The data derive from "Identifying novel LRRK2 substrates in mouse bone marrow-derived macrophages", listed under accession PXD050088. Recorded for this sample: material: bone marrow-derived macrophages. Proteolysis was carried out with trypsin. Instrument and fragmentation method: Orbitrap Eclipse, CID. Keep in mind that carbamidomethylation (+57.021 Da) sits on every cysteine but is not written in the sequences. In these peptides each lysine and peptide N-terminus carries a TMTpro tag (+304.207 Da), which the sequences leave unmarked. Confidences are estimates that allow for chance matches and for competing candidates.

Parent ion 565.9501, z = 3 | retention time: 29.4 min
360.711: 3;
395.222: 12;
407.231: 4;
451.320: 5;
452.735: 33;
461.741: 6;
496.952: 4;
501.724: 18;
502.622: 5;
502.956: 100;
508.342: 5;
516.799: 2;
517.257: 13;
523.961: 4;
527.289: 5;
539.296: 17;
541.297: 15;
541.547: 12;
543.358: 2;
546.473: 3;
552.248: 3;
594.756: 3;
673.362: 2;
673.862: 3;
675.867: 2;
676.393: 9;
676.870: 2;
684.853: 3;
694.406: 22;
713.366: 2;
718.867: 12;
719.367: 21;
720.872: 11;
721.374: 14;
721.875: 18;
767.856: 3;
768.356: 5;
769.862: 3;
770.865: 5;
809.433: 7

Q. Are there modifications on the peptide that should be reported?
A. Yes, modified as follows: phosphorylation on S4.

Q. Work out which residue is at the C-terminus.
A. K, that is, lysine.

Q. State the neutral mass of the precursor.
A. Evaluating 3 × (m/z − 1.00728) gives 1694.828 Da.

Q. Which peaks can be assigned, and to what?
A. b5-H3PO4^2 (452.735); y4 (694.406); b5^2 (501.724); b6-H3PO4^2 (517.257); b4-H3PO4^2 (395.222); y4-H2O (676.393); y5 (809.433); y1 (451.320); y2 (508.342); b7^2 (594.756); b3^2 (360.711); b2-NH3 (543.358)

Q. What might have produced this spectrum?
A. RVCS(+79.97)DEGGK (prob. 99%)